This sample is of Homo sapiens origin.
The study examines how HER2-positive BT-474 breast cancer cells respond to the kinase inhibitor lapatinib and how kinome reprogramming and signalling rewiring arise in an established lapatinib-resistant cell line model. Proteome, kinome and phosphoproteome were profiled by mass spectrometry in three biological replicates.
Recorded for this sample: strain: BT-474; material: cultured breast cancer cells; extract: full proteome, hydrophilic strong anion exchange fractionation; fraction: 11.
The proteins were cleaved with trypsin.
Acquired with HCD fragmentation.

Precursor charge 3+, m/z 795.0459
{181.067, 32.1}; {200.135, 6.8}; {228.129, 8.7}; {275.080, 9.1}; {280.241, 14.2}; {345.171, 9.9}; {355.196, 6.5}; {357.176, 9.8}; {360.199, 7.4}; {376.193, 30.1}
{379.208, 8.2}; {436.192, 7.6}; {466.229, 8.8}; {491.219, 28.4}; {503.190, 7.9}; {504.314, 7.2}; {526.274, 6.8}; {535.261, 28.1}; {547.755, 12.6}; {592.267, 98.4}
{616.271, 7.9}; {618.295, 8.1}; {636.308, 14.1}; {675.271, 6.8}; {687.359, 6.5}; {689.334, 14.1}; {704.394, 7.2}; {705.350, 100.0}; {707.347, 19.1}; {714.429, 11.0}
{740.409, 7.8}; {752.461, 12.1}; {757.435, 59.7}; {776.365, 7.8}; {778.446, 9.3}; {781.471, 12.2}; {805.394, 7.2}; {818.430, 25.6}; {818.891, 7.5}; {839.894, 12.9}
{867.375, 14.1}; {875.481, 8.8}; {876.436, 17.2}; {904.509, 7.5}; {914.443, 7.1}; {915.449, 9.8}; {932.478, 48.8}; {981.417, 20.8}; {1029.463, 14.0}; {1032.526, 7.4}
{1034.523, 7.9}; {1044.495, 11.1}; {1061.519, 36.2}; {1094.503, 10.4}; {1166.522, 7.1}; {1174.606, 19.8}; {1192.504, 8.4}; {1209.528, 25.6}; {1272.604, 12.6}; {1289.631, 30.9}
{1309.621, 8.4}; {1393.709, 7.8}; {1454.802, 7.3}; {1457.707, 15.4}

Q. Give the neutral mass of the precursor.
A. The m/z less the proton mass (1.00728), all multiplied by 3, is 2382.116 Da.

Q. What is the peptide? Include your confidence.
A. {"[Carbamyl]-HPSAVTAC[Carbamidomethyl]NLDLENLITDSNR": 0.99}

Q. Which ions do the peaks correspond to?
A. y3 +SNR (376.193), y4 +D (491.219), y5 +T (592.267), y6 +I (705.350), y7 +L (818.430), y8 +N (932.478), y9 +E (1061.519), y10 +L (1174.606), y11 +D (1289.631), b4 (436.192), b5 +V (535.261), b6 +T (636.308), b7 +A (707.347), b8 +C[Carbamidomethyl] (867.375), b9 +N (981.417), b10 +L (1094.503), b10 2+ (547.755), b11 +D (1209.528), b15 2+ (839.894), y8-NH3 (915.449), y9-NH3 (1044.495), y11-NH3 (1272.604), b6-H2O (618.295), b7-H2O (689.334), b7-H2O 2+ (345.171), b11-NH3 (1192.504), internal C[Carbamidomethyl]N (275.080), internal PSAV (355.196), internal LEN (357.176), internal C[Carbamidomethyl]NLD (503.190)

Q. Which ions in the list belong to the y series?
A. y3, y4, y5, y6, y7, y8, y9, y10 and y11.